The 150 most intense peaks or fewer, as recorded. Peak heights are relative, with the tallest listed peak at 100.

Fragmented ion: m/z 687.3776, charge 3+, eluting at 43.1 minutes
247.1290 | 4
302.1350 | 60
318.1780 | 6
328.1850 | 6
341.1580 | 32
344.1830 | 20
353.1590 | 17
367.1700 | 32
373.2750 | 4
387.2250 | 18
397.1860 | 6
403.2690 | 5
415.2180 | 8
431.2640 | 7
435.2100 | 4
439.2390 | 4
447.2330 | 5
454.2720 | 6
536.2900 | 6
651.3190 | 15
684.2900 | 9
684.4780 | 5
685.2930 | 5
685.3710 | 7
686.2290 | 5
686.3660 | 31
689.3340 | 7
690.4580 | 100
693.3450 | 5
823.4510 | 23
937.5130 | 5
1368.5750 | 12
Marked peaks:
536.2900: y4
651.3190: y5 +D
447.2330: y7++ +NK
823.4510: y14++
937.5130: y16++ +DI
302.1350: b3 +SVD
415.2180: b4 +I
387.2250: a4
328.1850: internal VDI
454.2720: internal PLDK
Peptide call: SVDIPLDKTVVNKDVFRD (90%)
PTMs: none; Elemental formula: C91H150N24O30; Precursor error: +7.8 ppm; Intensity explained: 32%; Backbone bonds with an ion: 6 of 17; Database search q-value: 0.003; From protein: 60S ribosomal protein L27 (Cadr_000019555, A0A5N4D197); Protein positions: 129-146; Organism: Camelus dromedarius; Precursor neutral mass: 2059.111 Da

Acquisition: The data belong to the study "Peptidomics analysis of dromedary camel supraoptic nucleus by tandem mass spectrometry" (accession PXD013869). The biological material was derived from Camelus dromedarius. Experimental condition: run type: fraction series; material: supraoptic nucleus; setting: summer; extract: aqueous 2,5-dihydroxybenzoic acid extract, C18 HPLC fraction. The peptides were analyzed without enzymatic digestion. Tandem mass spectra were obtained on impact HD.